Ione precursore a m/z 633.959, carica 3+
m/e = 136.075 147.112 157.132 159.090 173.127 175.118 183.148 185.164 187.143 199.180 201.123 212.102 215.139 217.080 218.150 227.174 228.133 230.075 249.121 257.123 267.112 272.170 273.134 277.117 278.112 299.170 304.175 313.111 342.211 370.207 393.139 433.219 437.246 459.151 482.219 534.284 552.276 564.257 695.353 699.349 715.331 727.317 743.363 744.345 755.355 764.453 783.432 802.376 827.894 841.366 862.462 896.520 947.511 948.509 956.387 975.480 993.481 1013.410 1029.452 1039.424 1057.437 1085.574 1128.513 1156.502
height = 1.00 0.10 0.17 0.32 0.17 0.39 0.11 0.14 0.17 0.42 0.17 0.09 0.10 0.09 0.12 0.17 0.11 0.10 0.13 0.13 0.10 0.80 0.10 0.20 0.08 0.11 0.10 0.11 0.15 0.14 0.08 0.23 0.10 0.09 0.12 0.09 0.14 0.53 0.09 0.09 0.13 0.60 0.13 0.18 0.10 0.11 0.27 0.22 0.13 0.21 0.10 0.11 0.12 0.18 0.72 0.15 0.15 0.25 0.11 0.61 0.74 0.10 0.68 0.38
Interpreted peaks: y1 +R 175.118 | y3 +YV 437.246 | y4 +D 552.276 | y5 +Y 715.331 | y6 +S 802.376 | b5 482.219 | immonium Y 136.075 | immonium W 159.090
Top hit: AAAHMWTTDLSYDYVR (prob. 90%)
Modified residues: none
Calculated mass: 1898.8621 Da
Matched intensity: 17%
Neutral mass: 1898.855 Da
Stretches of unproven order: A1-M5, W6-L10, Y14-V15

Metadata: Sample origin: Nitrospira moscoviensis. Recorded for this sample: run type: fraction series; strain: M-1; genome: NZ_CP011801.1; material: cells; medium: NOB mineral salts medium with nitrite; setting: membrane bioreactor, steady state; extract: soluble protein fraction, high pH reversed-phase fractionated; fraction: high pH fraction 6. The digestion used trypsin. MS instrument: Q Exactive.